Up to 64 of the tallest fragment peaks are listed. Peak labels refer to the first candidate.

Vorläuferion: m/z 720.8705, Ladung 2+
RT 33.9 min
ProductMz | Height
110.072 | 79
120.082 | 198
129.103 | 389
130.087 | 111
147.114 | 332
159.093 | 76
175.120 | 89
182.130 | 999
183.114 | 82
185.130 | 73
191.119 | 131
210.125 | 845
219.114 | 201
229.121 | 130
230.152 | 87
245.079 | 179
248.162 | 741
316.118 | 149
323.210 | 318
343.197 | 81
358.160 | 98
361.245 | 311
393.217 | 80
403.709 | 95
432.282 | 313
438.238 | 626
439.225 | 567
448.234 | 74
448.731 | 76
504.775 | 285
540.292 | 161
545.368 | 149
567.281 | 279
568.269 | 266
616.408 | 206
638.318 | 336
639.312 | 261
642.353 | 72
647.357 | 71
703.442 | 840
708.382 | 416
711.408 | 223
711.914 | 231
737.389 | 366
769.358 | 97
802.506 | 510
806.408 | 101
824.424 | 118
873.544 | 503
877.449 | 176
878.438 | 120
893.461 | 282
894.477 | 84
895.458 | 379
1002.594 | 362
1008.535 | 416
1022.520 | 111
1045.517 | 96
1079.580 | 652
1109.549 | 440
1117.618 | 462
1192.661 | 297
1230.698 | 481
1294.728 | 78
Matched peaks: {"175.120": "y1", "393.217": "y3", "708.382": "y6", "893.461": "y8", "1022.520": "y9", "1109.549": "y10", "219.114": "b2", "638.318": "y12-H2O++", "191.119": "a2", "120.082": "imm F"}
Likeliest peptide: FAISEGQPFAAFR (0.90)
Modifications: none
Formula: C68H97N17O18
Calculated monoisotopic mass: 1439.7197 Da
Precursor mass error: +4.6 ppm
Intensity explained: 13%
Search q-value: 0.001
Precursor neutral mass: 1439.726 Da
Order not shown by the fragments: F1-A2, G6-Q7, P8-A10, A11-F12

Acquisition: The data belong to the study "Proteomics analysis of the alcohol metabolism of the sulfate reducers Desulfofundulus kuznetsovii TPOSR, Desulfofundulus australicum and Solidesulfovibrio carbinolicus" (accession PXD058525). The sample: material: cells; genotype: wild type; treatment: electron donor: ethanol; dose: 20 mM; medium: sulfate basal medium with cobalt and vitamin B12; time: mid-exponential phase. The peptides come from proteins digested with trypsin. Spectra were acquired by HCD fragmentation; the instrument was Orbitrap Exploris 480.